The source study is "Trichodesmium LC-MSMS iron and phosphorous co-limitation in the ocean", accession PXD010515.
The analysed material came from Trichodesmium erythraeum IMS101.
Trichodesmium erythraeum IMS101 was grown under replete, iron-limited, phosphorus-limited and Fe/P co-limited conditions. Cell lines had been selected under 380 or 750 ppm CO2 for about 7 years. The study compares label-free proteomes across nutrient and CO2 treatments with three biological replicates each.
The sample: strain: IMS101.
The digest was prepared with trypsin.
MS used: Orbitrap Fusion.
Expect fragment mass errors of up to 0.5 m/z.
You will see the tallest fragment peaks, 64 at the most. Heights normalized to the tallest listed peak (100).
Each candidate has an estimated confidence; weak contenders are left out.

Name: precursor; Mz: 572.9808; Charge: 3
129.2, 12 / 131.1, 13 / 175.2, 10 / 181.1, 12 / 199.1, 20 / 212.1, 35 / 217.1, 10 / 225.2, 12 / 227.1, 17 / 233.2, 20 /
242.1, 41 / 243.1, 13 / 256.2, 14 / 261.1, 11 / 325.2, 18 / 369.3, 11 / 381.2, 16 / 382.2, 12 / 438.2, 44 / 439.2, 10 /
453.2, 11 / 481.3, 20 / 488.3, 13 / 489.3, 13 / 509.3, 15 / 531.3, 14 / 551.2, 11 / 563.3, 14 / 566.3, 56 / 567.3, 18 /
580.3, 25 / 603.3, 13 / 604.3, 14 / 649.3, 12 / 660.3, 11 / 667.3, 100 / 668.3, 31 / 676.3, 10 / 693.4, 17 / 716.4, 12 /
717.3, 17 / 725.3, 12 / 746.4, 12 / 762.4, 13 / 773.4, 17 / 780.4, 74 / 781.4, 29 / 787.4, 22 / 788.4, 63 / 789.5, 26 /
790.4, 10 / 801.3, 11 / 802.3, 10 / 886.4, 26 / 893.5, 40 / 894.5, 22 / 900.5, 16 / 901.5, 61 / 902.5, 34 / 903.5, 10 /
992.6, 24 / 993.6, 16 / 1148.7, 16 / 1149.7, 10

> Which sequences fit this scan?
EDPNIGVVLLTGAGPHK
Confidence in the match: very high

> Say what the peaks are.
* 667.3 = y7
* 780.4 = y8
* 566.3 = y6
* 438.2 = y4
* 893.5 = y9
* 668.3 = y7 13C
* 781.4 = y8 13C
* 992.6 = y10
* 894.5 = y9 13C
* 567.3 = y6 13C
* 227.1 = b2-H2O
* 717.3 = b15 2+
* 381.2 = y3
* 1148.7 = y12
* 993.6 = y10 13C
* 509.3 = y5
* 762.4 = y8-H2O
* 649.3 = y7-H2O
* 725.3 = b7
* 261.1 = y8 3+
* 551.2 = b5-H2O
* 439.2 = y4 13C
* 217.1 = a2
* 1149.7 = y12 13C

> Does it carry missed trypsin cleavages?
None.

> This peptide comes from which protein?
1,4-dihydroxy-2-naphthoyl-CoA synthase (menB, Q10XC8), residues 63 to 79.

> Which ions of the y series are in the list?
y3, y4, y5, y6, y7, y8, y9, y10 and y12.

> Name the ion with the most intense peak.
m/z 667.3 is assigned as y7, that is, the last 7 residues (TGAGPHK), charge 1+.